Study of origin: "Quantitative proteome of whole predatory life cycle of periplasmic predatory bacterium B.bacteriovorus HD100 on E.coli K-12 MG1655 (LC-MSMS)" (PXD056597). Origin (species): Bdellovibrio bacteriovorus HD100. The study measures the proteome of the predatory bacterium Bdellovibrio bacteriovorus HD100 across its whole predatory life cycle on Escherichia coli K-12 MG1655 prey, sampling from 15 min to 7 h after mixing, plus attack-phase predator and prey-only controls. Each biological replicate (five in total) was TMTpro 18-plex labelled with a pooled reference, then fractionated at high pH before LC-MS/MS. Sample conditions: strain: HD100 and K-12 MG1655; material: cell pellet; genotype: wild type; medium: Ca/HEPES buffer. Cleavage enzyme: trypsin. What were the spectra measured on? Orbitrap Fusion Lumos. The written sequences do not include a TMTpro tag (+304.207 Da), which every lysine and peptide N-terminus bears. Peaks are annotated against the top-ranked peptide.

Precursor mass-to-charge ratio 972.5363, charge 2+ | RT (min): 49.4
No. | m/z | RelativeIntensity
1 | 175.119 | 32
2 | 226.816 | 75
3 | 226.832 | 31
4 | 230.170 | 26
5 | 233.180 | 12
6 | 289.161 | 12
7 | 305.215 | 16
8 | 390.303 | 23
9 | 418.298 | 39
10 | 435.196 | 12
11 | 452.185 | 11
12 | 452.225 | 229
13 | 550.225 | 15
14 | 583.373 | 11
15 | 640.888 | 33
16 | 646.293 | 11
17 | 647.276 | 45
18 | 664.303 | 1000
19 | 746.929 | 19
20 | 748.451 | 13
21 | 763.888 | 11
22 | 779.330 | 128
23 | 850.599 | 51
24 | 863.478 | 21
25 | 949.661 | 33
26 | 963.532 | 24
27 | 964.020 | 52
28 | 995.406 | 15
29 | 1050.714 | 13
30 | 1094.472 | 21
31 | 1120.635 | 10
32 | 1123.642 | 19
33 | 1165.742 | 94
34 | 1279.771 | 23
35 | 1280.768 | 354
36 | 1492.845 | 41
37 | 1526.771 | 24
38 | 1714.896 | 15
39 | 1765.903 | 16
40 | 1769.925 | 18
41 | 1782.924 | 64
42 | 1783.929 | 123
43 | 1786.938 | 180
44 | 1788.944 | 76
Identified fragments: 175.12 (y1 +R); 289.16 (y2 +N); 452.23 (y3 +Y); 664.30 (y5 +PD); 779.33 (y6 +D); 995.41 (y8 +TD); 1094.47 (y9 +V); 1526.77 (y10 +K); 763.89 (y10++); 418.30 (b1 +I); 850.60 (b2 +K); 949.66 (b3 +V); 1050.71 (b4 +T); 1165.74 (b5 +D); 583.37 (b5++); 1280.77 (b6 +D); 640.89 (b6++); 1492.85 (b8 +PD); 746.93 (b8++); 435.20 (y3-NH3); 550.23 (y4-NH3); 646.29 (y5-H2O); 647.28 (y5-NH3); 390.30 (a1); 963.53 (p-H2O++); 964.02 (p-NH3++); 748.45 (int KVTD); 305.22 (intact tag)
Shortlist:
  IKVTDDPDYNR - near certain
Molecular formula: C73[13C]14H140N18[15N]4O27
Monoisotopic mass: 1943.0609 Da
Share of listed intensity explained: 77%
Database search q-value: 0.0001
Order taken from the database: P7-D8